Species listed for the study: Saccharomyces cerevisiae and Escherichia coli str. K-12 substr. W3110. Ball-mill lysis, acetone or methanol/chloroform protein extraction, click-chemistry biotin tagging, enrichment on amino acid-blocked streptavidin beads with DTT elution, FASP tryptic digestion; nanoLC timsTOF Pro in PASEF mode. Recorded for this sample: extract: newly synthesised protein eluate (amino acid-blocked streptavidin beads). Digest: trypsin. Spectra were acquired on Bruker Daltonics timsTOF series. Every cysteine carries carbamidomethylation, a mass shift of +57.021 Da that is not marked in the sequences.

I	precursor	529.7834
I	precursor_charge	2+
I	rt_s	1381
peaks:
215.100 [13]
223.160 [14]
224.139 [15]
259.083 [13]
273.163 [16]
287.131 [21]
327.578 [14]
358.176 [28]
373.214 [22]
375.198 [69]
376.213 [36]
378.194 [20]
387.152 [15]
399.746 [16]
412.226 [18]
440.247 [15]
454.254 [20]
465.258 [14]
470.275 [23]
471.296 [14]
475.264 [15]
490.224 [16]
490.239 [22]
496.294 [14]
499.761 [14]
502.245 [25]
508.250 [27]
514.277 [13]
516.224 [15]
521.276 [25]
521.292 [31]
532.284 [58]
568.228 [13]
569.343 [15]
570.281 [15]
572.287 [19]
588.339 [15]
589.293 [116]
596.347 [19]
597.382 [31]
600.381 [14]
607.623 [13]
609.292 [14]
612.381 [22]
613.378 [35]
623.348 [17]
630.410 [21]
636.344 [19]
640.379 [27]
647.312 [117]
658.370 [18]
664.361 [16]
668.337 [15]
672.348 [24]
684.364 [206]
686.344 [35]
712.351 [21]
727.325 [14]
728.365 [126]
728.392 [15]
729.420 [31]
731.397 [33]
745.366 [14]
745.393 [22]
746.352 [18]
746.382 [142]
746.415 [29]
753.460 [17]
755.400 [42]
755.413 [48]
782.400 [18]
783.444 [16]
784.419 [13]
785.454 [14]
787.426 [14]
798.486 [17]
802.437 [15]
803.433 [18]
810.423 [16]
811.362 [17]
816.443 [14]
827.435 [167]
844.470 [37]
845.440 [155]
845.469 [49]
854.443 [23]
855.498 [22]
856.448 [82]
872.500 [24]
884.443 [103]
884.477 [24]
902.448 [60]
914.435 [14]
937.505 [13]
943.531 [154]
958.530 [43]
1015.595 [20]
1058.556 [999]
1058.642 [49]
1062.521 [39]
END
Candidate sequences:
1) DVVRVDAER (0.99)
Modified residues: none; Chemical formula: C43H75N15O16; Calculated mass: 1057.5516 Da; Precursor error: +0.6 ppm; Bonds covered: 8 of 8; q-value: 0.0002; Organism: Escherichia coli; Observed mass: 1057.552 Da; Order taken from the database: none
Labelled peaks: b2+ at 215.100; y2-NH3+ at 287.131; y3-NH3+ at 358.176; y3+ at 375.198; b4+ at 470.275; y4+ at 490.224; p-NH3++ at 521.276; b5+ at 569.343; y5+ at 589.293; b6+ at 684.364; y6-NH3+ at 728.365; y6+ at 745.393; b7+ at 755.400; y7-NH3+ at 827.435; y7+ at 844.470; a8+ at 856.448; b8+ at 884.443; y8+ at 943.531; p+ at 1058.556